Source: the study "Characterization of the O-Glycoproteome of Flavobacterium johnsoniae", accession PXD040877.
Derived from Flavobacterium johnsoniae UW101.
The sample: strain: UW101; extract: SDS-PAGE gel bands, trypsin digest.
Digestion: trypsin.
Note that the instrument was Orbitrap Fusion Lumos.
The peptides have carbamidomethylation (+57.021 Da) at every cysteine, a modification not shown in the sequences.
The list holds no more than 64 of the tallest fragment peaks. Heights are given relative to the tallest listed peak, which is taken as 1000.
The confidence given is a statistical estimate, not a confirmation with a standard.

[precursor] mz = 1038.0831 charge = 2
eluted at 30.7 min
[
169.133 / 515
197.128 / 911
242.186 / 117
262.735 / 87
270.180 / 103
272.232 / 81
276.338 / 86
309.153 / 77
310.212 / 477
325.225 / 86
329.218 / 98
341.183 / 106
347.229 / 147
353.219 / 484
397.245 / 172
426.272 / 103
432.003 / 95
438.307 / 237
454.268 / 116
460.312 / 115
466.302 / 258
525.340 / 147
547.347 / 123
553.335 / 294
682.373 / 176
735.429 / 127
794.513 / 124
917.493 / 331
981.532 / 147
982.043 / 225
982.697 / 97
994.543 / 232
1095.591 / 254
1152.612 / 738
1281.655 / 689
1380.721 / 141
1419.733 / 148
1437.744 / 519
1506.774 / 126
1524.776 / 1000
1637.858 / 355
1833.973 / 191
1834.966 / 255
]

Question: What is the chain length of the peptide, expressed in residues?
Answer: A total of 21 residues.

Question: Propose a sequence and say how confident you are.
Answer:
1) IKPVISGVEGTGTTTSSLTVK [high, 99%]

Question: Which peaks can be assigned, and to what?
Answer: 347.229 y3, 460.312 y4, 547.347 y5, 735.429 y7, 994.543 y10, 1095.591 y11, 1152.612 y12, 1281.655 y13, 1380.721 y14, 1437.744 y15, 1524.776 y16, 1637.858 y17, 1833.973 y19, 917.493 y19++, 981.532 y20++, 242.186 b2, 438.307 b4, 794.513 b8, 329.218 y3-H2O, 1419.733 y15-H2O, 1506.774 y16-H2O, 169.133 int PV-CO, 197.128 int PV, 310.212 int PVI, 325.225 int KPV, 397.245 int PVIS, 454.268 int PVISG, 553.335 int PVISGV, 1834.966 y19 isotope

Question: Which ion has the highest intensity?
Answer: The peak at m/z 1524.776 belongs to y16, i.e. the last 16 residues (SGVEGTGTTTSSLTVK), charge 1+.